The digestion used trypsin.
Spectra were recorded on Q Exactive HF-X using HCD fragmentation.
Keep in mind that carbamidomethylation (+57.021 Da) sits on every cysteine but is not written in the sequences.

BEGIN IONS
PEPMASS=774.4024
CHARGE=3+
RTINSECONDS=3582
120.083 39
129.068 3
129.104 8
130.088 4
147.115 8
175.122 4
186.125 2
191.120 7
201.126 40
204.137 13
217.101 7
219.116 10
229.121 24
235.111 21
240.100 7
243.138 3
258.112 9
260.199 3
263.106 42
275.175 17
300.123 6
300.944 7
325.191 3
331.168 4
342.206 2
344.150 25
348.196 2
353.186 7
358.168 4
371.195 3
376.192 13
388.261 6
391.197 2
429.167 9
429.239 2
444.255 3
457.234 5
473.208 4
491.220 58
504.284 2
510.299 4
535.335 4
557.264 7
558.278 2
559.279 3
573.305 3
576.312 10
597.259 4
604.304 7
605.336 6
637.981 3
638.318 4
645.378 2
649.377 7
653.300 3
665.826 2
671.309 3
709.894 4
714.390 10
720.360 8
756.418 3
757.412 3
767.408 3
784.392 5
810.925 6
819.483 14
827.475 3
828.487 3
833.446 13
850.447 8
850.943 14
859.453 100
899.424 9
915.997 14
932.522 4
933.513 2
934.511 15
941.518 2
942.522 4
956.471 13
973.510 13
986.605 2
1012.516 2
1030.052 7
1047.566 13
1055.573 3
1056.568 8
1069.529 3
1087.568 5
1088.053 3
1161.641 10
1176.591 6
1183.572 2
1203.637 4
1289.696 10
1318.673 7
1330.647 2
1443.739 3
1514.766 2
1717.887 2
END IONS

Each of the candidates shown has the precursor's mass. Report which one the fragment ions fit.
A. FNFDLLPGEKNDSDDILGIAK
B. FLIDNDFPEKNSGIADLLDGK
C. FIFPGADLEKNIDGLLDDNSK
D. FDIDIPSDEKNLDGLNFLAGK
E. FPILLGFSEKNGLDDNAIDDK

Candidate D, FDIDIPSDEKNLDGLNFLAGK. Ion types: b and y; matched: 5 for A, 4 for B, 3 for C, 23 for D and 3 for E.

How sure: very high, 99%
Assignments:
147.115 y1
204.137 y2
275.175 y3
388.261 y4
535.335 y5
649.377 y6
325.191 y6++
819.483 y8
934.511 y9
1161.641 y11
645.378 y12++
709.894 y13++
767.408 y14++
810.925 y15++
1717.887 y16
859.453 y16++
915.997 y17++
973.510 y18++
1030.052 y19++
1087.568 y20++
263.106 b2
376.192 b3
491.220 b4
604.304 b5
1088.053 b20++
129.104 y1-H2O
130.088 y1-NH3
186.125 y2-H2O
850.447 y16-H2O++
850.943 y16-NH3++
473.208 b4-H2O
235.111 a2
348.196 a3
576.312 a5
129.068 int AG
300.123 int PSD
342.206 int IDI
429.167 int PSDE
457.234 int DIDI
557.264 int PSDEK
671.309 int PSDEKN
120.083 immonium F
Probable co-eluting peptide: DIDFNNLGFSYIK, charge 2, m/z 773.39; its peaks: b2 229.121, y2 260.199, b3 344.150, y4 510.299, y6 714.390, y7 827.475, y8 941.518, y9 1055.573